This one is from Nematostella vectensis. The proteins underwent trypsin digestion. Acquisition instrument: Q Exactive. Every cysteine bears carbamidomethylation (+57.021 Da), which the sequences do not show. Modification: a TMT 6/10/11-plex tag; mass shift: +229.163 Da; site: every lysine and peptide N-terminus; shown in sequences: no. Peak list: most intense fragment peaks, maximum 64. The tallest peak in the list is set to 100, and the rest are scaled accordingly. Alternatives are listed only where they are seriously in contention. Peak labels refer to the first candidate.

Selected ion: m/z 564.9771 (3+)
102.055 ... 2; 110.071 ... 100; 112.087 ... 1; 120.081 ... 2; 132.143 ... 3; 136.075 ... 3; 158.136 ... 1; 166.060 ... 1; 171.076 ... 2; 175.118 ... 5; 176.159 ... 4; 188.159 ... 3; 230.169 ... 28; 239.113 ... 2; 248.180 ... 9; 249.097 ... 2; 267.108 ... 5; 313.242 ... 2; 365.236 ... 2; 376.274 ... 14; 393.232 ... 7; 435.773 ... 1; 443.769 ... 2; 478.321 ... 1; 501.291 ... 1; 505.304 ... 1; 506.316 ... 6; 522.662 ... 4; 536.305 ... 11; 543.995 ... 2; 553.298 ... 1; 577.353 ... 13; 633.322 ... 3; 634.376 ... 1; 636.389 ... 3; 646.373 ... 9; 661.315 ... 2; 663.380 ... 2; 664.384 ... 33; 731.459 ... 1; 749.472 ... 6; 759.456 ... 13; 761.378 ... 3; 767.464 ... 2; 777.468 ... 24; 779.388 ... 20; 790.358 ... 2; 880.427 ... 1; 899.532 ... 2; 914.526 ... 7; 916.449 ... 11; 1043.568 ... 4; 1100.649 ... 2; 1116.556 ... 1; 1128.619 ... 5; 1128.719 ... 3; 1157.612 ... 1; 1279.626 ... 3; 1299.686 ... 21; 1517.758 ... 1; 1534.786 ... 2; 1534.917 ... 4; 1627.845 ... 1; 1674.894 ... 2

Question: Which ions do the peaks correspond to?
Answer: y1 +K (376.274), y2 +C (536.305), y4 +EN (779.388), y5 +H (916.449), y7 +SL (1116.556), b1 +Y (393.232), b2 +L (506.316), b3 +A (577.353), b4 +S (664.384), b5 +L (777.468), b6 +H (914.526), b7 +E (1043.568), b8 +N (1157.612), y3-NH3 (633.322), y4-H2O (761.378), b4-H2O (646.373), b5-H2O (759.456), a1 (365.236), a2 (478.321), a4 (636.389), a5 (749.472), internal-HE-CO (239.113), internal-HE-H2O (249.097), internal-HE (267.108), imm. E (102.055), imm. H (110.071), imm. Y (136.075), intact tag (230.169)

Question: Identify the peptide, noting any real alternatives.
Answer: YLASLHENCK
Est. probability: 99%

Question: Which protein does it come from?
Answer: Coiled-coil domain-containing protein 22 homolog (v1g180167, A7RNG8), residues 573 to 582.